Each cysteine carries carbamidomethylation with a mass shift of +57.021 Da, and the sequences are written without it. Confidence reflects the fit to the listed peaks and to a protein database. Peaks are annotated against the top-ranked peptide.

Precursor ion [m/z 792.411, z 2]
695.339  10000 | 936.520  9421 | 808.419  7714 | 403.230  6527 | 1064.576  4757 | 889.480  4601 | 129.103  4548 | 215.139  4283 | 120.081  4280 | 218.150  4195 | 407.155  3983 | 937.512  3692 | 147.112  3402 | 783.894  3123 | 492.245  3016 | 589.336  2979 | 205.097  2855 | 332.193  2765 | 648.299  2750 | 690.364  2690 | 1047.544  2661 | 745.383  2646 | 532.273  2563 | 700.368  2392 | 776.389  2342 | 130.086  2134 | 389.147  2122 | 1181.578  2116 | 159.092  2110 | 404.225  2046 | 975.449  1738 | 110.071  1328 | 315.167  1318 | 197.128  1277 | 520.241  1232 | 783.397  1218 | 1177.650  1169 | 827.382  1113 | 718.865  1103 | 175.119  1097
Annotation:
- 147.112: y1 +K
- 218.150: y2 +A
- 332.193: y3 +N
- 403.230: y4 +A
- 532.273: y5 +E
- 695.339: y6 +Y
- 808.419: y7 +I
- 936.520: y8 +K
- 1064.576: y9 +Q
- 1177.650: y10 +L
- 589.336: y10(2+)
- 690.364: y12(2+) +SD
- 718.865: y13(2+) +G
- 205.097: b2 +FG
- 407.155: b4 +SD
- 520.241: b5 +L
- 648.299: b6 +Q
- 776.389: b7 +K
- 889.480: b8 +I
- 1181.578: b10 +YE
- 129.103: y1-H2O
- 130.086: y1-NH3
- 315.167: y3-NH3
- 1047.544: y9-NH3
- 389.147: b4-H2O
- 492.245: a5
- 783.397: precursor-H2O(2+)
- 783.894: precursor-NH3(2+)
- 120.081: F immonium
Rank 1: FGSDLQKIYEANAK (confidence 0.99)
Modifications: none; Theoretical neutral mass: 1582.7991 Da; Cleavages seen: 12 of 13; Protein match: Serine/threonine-protein kinase VRK1 (VRK1, Q99986); Protein's organism: Homo sapiens; Residues whose order the peaks leave open: S3-D4

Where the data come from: The sample material stems from Homo sapiens. Peptides were generated by digestion with trypsin. Peptides were fragmented with HCD.